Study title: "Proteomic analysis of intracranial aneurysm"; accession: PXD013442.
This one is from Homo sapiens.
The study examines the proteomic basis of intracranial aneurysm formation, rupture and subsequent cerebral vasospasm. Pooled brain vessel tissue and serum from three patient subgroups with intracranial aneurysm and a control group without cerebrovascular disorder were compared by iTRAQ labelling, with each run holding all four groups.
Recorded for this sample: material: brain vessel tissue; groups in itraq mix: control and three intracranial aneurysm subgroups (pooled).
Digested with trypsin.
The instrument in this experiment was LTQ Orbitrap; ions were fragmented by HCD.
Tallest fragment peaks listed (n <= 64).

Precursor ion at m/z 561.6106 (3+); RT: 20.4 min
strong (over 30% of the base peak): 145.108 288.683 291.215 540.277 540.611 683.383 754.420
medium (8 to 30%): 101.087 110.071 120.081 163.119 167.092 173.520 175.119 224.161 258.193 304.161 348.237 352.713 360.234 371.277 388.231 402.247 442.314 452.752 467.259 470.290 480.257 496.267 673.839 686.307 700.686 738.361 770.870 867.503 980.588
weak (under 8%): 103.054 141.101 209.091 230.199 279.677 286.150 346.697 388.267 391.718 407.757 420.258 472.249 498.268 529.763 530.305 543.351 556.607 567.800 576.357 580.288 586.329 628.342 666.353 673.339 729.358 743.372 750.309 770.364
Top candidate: (itraq4)-EM(ox)EAELEDERK(itraq4)
Match probability: 90%
Modifications: an iTRAQ 4-plex tag on the N-terminus, oxidation on M2 and an iTRAQ 4-plex tag on K11; Mass error: +1.6 ppm; Protein: Myosin-9 (MYH9, P35579); Residues: 1593-1603; Precursor neutral mass: 1681.810 Da; Order taken from the database: E1-E5, L6-D8
Peak annotations:
y1	291.215
y2(2+)	224.161
y3	576.357
y3(2+)	288.683
y6(2+)	467.259
b5	750.309
y3-H2O(2+)	279.677
b5-CH4SO	686.307
parent-CH4SO(3+)	540.277
tag ion	145.108